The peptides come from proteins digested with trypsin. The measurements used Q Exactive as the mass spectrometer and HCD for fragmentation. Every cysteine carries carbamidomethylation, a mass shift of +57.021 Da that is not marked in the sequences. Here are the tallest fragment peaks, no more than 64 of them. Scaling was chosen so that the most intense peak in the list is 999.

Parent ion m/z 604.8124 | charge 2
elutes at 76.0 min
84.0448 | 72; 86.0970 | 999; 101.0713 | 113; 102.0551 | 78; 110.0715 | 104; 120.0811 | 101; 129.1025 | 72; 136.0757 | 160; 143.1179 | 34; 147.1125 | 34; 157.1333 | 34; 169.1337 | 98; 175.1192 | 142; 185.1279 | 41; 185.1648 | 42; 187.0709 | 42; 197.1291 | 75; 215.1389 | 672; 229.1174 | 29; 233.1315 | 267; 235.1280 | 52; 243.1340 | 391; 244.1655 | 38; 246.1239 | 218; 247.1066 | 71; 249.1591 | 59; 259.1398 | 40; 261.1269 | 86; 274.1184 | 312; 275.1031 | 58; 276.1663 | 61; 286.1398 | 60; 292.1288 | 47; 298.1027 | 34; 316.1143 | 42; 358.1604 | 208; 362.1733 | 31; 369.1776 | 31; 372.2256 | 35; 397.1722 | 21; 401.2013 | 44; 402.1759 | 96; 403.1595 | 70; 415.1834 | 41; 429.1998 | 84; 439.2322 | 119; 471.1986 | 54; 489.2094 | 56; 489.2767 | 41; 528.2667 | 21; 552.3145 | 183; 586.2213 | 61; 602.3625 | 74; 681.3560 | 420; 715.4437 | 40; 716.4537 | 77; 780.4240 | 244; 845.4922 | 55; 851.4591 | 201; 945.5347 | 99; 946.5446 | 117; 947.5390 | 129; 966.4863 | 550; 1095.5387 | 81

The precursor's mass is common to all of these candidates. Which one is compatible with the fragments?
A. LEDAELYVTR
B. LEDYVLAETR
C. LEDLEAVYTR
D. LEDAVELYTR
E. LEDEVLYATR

The answer is D. Matching b and y ions: 9 for A, 7 for B, 8 for C, 13 for D and 7 for E.

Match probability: 99%
Assigned peaks: {"84.04": "imm E-H2O", "86.10": "imm L/I", "102.06": "imm E", "136.08": "imm Y", "175.12": "y1", "187.07": "internal-DA", "215.14": "a2", "229.12": "internal-VE", "243.13": "b2", "259.14": "y2-NH3", "276.17": "y2", "286.14": "internal-DAV", "298.10": "internal-EDA-H2O", "316.11": "internal-EDA", "358.16": "b3", "401.20": "a4", "415.18": "internal-EDAV", "429.20": "b4", "439.23": "y3", "528.27": "b5", "552.31": "y4", "681.36": "y5", "780.42": "y6", "851.46": "y7", "966.49": "y8", "1095.54": "y9"}